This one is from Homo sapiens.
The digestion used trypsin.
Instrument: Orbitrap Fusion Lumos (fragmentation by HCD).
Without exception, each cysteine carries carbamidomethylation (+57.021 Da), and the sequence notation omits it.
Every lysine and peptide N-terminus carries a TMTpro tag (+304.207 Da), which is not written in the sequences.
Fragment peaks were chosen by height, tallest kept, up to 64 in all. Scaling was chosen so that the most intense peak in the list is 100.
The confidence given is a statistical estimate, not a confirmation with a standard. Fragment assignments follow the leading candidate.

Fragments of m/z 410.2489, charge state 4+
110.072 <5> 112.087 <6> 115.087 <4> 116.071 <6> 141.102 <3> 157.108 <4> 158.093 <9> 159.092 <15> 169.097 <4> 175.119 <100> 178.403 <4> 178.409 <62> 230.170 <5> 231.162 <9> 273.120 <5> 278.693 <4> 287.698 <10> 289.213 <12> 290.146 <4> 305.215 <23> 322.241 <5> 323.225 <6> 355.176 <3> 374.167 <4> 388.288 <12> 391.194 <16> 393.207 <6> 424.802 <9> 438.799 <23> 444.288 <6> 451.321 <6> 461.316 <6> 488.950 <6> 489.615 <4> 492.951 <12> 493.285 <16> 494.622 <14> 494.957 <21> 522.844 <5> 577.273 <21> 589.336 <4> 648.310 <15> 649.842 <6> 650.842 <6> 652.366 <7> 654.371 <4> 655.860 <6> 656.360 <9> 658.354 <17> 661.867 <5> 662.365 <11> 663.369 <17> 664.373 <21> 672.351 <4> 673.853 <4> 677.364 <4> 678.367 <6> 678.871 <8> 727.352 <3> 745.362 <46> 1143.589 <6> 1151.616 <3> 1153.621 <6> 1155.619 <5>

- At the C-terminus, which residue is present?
  Arginine [R].

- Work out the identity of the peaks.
  112.087 is imm. R-NH3, 157.108 is y1-H2O, 158.093 is y1-NH3, 159.092 is imm. W, 175.119 is y1, 231.162 is b1++, 273.120 is y2-NH3, 290.146 is y2, 305.215 is whole tag, 355.176 is PAW internal, 374.167 is y3-NH3, 391.194 is y3, 438.799 is b2-NH3++, 461.316 is b1, 522.844 is b4-NH3++, 577.273 is y4, 589.336 is y7++, 648.310 is y5, 727.352 is y6-H2O, 745.362 is y6

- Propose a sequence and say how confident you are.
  {"RKPAWTDR": "99%"}

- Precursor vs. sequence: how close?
  The mass error is +0.4 ppm, as the calculated m/z is 410.2487.

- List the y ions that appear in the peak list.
  y1, y2, y3, y4, y5, y6 and y7.

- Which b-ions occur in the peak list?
  b1.

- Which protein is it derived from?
  Phosphatidylinositol 4,5-bisphosphate 5-phosphatase A (INPP5J, Q15735), residues 674 to 681; number of other genes with the same peptide: 1.